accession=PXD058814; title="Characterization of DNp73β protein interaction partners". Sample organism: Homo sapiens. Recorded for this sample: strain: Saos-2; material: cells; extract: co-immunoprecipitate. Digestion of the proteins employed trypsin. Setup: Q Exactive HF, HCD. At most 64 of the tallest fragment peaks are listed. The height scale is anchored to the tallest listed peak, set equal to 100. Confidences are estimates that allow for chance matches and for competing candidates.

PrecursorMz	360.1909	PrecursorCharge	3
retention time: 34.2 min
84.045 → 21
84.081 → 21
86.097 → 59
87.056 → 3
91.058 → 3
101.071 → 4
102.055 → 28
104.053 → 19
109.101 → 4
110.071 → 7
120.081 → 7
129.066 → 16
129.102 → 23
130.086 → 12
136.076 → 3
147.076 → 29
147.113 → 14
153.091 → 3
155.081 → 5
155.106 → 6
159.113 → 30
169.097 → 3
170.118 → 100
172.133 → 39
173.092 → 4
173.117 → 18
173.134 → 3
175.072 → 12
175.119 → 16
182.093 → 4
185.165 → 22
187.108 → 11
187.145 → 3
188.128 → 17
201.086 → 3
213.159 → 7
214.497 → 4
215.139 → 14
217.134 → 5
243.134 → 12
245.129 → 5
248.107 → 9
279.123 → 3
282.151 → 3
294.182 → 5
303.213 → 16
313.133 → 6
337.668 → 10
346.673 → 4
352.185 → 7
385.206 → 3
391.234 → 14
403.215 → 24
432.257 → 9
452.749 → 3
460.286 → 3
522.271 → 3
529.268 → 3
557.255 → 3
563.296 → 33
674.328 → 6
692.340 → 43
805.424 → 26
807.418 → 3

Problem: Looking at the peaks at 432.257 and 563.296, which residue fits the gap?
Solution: Taking the difference yields 131.039, in agreement with methionine (M), residue mass 131.040.

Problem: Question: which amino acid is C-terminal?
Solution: R = arginine.

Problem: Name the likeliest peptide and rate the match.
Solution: SSVLEMEKR
Estimated confidence: near certain

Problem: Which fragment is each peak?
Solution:
86.097: imm(L/I)
692.340: y5+
563.296: y4+
147.076: a2+
102.055: imm(E)
805.424: y6+
403.215: y6++
84.045: imm(E-H2O)
84.081: imm(K-NH3)
104.053: imm(M)
303.213: y2+
175.119: y1+
175.072: b2+
337.668: y5-H2O++
432.257: y3+
674.328: y5-H2O+
346.673: y5++
452.749: y7++
282.151: y4++

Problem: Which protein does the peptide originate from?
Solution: Protein phosphatase 1 regulatory subunit 12B (PPP1R12B, O60237), residues 929 to 937.